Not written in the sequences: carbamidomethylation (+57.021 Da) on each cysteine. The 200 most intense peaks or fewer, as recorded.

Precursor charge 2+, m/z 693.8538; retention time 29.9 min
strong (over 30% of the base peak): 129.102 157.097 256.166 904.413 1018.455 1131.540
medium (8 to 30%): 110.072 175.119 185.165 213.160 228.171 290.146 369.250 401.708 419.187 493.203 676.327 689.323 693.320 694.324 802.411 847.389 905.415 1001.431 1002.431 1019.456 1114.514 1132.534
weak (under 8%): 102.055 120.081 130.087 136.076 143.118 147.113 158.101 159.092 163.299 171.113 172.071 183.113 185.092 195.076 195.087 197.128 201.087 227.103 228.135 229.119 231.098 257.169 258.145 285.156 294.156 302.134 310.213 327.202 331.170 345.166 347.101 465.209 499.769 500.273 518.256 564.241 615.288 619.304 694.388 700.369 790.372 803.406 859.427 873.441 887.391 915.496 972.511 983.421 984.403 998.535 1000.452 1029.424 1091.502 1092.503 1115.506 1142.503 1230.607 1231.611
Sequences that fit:
#1 [+43.0058]-LVINGGNGTVEDR (confidence 85%)
Mods: carbamylation on the N-terminus; Chemical formula: C56H95N19O22; Calculated monoisotopic mass: 1385.6899 Da; Intensity explained: 76%; Bonds covered: 12 of 12; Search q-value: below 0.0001; Protein match: CD44 antigen (Cd44, P15379); Location: 718-730; Protein's organism: Mus musculus; Precursor neutral mass: 1385.693 Da; Order taken from the database: none
Peak annotations: y10 = 1018.455, b1 = 157.097, b2 = 256.166, y9 = 904.413, a1 = 129.102, y11 = 1131.540, y10-NH3 = 1001.431, y1 = 175.119, y10 13C = 1019.456, y11-NH3 = 1114.514, y9 13C = 905.415, y6 = 676.327, y2 = 290.146, y8 = 847.389, int. VI = 213.160, int. VI-CO = 185.165, y11 13C = 1132.534, a2 = 228.171, y10-NH3 13C = 1002.431, y3 = 419.187, b3 = 369.250, y7 = 790.372, y4 = 518.256, int. IN = 228.135, immonium E = 102.055, y12 = 1230.607, y10-H2O = 1000.452, y5 = 619.304, int. GTV = 258.145, y9-NH3 = 887.391, y12 13C = 1231.611, int. VIN = 327.202, b2 13C = 257.169, b1 13C = 158.101, int. ING = 285.156, int. VE = 229.119, int. NG = 172.071

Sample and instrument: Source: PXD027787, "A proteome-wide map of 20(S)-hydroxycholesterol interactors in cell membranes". The sample derives from Mus musculus. Experimental condition: strain: NIH3T3; material: cell lysate; extract: biotinylated 20(S)-hydroxycholesterol probe pulldown. Protein digestion was performed with trypsin. Frag. method: HCD.